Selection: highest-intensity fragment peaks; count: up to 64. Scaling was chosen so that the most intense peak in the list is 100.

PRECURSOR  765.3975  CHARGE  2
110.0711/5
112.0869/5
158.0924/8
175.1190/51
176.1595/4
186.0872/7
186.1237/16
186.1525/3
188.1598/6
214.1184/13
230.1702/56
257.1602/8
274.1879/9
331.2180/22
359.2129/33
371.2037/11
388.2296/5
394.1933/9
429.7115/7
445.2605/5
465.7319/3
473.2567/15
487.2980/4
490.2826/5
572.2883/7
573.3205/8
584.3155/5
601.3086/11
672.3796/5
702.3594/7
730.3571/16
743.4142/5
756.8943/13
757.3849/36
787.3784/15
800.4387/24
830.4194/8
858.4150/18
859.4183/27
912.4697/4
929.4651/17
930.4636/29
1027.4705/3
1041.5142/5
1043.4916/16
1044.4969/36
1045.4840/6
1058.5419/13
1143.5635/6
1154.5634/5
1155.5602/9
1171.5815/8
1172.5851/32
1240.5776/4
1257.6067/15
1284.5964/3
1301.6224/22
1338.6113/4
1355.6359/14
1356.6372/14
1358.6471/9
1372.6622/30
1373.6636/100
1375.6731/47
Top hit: [TMT6plex]-ENQEGAANVNVR
P(correct): 0.99
PTMs: a TMT 6/10/11-plex tag on the N-terminus
Elemental formula: C59[13C]4H105N20[15N]O23
Intensity explained: 40%
Cleavages seen: 10 of 11
From protein: Spartin (SPART, Q8N0X7)
Residues: 637-648
Labelled peaks: 112.0869 R-NH3 immonium, 158.0924 y1-NH3, 175.1190 y1, 230.1702 tag ion, 257.1602 y2-NH3, 274.1879 y2, 331.2180 a1, 359.2129 b1, 371.2037 y3-NH3, 388.2296 y3, 445.2605 a2, 473.2567 b2, 487.2980 y4, 573.3205 a3, 584.3155 y5-NH3, 601.3086 b3, 672.3796 y6, 702.3594 a4, 730.3571 b4, 743.4142 y7, 787.3784 b5, 800.4387 y8, 830.4194 a6, 858.4150 b6, 1043.4916 b8, 1154.5634 y11-NH3, 1171.5815 y11

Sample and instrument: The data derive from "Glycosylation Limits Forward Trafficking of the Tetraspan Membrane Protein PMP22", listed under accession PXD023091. organism=Homo sapiens. For digestion, trypsin was used. Fragment ions were generated by HCD.